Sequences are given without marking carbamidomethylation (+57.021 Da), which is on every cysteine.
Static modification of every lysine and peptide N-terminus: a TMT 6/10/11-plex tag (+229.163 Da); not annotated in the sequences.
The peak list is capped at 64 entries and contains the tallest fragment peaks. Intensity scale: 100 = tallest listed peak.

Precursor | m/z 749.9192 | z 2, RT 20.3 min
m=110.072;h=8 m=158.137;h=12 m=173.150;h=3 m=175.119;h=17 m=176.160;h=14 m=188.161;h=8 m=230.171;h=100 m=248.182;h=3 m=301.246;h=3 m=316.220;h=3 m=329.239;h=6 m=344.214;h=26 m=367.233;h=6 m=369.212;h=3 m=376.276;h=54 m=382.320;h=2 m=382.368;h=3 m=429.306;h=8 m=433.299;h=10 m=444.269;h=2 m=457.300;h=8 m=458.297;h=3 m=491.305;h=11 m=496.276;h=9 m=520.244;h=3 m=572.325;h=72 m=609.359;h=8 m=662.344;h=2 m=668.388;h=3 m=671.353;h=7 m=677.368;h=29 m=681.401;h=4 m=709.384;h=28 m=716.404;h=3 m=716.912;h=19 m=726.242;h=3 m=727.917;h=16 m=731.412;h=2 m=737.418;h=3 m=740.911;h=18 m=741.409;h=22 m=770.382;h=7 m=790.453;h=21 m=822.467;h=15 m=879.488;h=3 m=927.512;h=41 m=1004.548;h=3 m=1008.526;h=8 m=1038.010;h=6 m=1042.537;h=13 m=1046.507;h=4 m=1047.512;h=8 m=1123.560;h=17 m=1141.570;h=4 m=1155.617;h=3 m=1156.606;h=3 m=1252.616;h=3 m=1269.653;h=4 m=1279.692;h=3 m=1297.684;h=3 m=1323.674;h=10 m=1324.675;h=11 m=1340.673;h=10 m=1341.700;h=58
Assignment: NIDHLGEDK
Confidence in the match: secure, 99%
Modified residues: only the fixed ones | Bond coverage: 8 of 8 | Protein: Troponin T, fast skeletal muscle (TNNT3, P45378) | Position in protein: 198-206 | Protein's organism: Homo sapiens | Observed mass: 1497.824 Da | Cleavage: one end was not made by the enzyme | Order taken from the database: none
Peak annotations:
| m/z | ion |
|---|---|
| 110.072 | H immonium |
| 230.171 | whole tag |
| 316.220 | a1+ |
| 344.214 | b1+ |
| 376.276 | y1+ |
| 429.306 | a2+ |
| 457.300 | b2+ |
| 491.305 | y2+ |
| 572.325 | b3+ |
| 677.368 | y4+ |
| 709.384 | b4+ |
| 740.911 | prec-H2O++ |
| 741.409 | prec-NH3++ |
| 790.453 | y5+ |
| 822.467 | b5+ |
| 879.488 | b6+ |
| 927.512 | y6+ |
| 1008.526 | b7+ |
| 1042.537 | y7+ |
| 1123.560 | b8+ |
| 1155.617 | y8+ |

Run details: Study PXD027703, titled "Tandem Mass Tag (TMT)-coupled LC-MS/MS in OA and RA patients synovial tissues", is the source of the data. Origin (species): Homo sapiens. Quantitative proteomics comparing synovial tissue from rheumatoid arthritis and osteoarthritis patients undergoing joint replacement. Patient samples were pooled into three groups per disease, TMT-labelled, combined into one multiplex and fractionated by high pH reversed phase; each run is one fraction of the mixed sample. The digest was prepared with trypsin. Fragment spectra were generated by HCD and measured on Q Exactive.